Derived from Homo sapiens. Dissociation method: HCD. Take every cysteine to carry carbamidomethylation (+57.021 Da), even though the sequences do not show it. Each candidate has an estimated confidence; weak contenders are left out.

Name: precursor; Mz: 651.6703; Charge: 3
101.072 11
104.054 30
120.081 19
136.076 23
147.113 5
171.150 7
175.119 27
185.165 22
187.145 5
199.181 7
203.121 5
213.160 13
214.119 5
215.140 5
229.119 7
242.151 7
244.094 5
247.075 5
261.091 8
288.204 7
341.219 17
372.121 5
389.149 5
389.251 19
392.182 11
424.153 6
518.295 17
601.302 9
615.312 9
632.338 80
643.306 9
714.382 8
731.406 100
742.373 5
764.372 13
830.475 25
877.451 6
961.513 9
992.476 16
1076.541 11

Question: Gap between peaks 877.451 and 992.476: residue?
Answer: Between the peaks lies a gap of 115.025, matching aspartate (D), for which the residue mass is 115.027.

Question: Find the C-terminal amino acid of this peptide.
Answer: That is arginine (R).

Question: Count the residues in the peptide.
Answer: 16 residues in total.

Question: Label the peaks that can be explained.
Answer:
ion	m/z
immonium Q	101.072
immonium M	104.054
immonium Y	136.076
y1	175.119
a2	185.165
int. TL-CO	187.145
b2	213.160
int. VN	214.119
int. TL	215.140
int. LD	229.119
int. NE	244.094
int. DM	247.075
int. ME	261.091
y2	288.204
b3	341.219
int. QME	389.149
y3	389.251
int. YLD	392.182
int. MEY	424.153
y4	518.295
b5	601.302
y5-NH3	615.312
y5	632.338
y6-NH3	714.382
y6	731.406
b6	764.372
y7	830.475
b7	877.451
y8	961.513
b8	992.476
y9	1076.541

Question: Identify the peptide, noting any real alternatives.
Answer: LVQMEYLDMVVNETLR (prob. 0.99)

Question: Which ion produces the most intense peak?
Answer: Assignment for m/z 731.406: y6, i.e. the last 6 residues (VNETLR), charge 1+.

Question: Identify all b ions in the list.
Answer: b2, b3, b5, b6, b7 and b8.